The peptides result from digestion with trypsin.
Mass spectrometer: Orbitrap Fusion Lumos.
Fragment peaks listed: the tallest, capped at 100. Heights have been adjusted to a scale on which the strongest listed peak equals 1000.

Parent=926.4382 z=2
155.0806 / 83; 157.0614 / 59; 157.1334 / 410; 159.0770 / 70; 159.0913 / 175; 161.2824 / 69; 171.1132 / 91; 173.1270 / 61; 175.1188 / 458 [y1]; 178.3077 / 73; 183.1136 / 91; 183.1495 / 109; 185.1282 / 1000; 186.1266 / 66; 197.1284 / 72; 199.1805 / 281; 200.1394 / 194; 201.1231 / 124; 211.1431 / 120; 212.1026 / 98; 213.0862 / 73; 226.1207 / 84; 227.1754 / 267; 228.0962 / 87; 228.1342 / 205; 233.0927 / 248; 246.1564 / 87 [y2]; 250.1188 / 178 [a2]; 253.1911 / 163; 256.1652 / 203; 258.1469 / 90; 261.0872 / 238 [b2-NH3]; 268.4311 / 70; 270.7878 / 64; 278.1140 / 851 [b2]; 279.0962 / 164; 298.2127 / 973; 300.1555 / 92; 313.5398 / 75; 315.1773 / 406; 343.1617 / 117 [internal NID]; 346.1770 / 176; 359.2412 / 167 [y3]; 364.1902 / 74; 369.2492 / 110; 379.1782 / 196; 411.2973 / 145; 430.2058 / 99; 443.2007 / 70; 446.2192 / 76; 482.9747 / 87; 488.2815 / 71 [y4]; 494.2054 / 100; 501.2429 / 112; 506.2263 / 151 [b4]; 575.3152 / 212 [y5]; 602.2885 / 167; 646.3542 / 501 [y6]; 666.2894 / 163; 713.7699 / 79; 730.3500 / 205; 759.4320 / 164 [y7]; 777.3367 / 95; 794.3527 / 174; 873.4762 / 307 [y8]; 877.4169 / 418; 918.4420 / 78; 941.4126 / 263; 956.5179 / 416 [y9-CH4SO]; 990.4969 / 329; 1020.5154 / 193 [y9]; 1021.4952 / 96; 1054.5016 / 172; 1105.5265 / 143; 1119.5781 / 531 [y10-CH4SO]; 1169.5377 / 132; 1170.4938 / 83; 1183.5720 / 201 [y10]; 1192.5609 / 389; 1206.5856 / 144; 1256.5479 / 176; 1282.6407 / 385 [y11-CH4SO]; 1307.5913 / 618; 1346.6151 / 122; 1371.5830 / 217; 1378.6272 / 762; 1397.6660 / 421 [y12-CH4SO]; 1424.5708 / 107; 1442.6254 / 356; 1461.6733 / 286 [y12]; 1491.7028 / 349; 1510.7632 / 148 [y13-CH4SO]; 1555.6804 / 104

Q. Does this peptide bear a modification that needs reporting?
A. Yes, oxidation on M7.

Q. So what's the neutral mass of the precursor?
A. A neutral mass of 1850.862 Da follows from (m/z − 1.00728) × 2.

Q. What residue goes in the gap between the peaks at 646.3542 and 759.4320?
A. Subtraction gives 113.0778, which matches the residue mass of leucine or isoleucine (L/I) (113.0841).

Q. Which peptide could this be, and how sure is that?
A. YNIDYYM(ox)NLASELAR
Confidence: almost certain, 99%

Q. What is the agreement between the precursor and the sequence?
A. m/z calculated: 926.4327. Resulting error: +5.9 ppm.

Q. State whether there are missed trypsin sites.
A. No missed cleavages.